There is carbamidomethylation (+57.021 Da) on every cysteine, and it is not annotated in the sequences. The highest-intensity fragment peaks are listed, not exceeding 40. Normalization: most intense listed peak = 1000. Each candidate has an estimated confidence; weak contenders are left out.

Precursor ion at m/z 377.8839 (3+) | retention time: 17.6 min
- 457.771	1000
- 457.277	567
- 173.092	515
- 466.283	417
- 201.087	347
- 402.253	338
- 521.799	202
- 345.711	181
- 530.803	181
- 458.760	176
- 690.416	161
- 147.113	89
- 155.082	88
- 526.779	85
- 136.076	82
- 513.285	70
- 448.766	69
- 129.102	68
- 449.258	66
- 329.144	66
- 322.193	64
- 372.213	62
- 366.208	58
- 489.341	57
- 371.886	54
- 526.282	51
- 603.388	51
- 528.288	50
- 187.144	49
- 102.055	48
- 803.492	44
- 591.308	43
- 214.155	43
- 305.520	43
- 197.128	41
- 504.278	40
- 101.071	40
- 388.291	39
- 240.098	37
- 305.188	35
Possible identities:
1) AEQLSNTLKK (0.99)
PTMs: none
Theoretical neutral mass: 1130.6295 Da
Error: +0.3 ppm
Matched intensity: 78%
Cleavages seen: 8 of 9
Observed mass: 1130.630 Da
Stretches of unproven order: L8-K9
Fragment assignments: 457.771 (y8-NH3²⁺); 457.277 (y8-H2O²⁺); 173.092 (a2); 466.283 (y8²⁺); 201.087 (b2); 402.253 (y7²⁺); 521.799 (y9-H2O²⁺); 345.711 (y6²⁺); 530.803 (y9²⁺); 690.416 (y6); 147.113 (y1); 129.102 (y1-H2O); 329.144 (b3); 372.213 (precursor-NH3³⁺); 489.341 (y4); 603.388 (y5); 102.055 (immonium E); 803.492 (y7); 101.071 (immonium Q); 388.291 (y3)

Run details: Conditions of this sample: run type: standard. Fragment ions were generated by HCD. These are synthetic peptides, not a digest.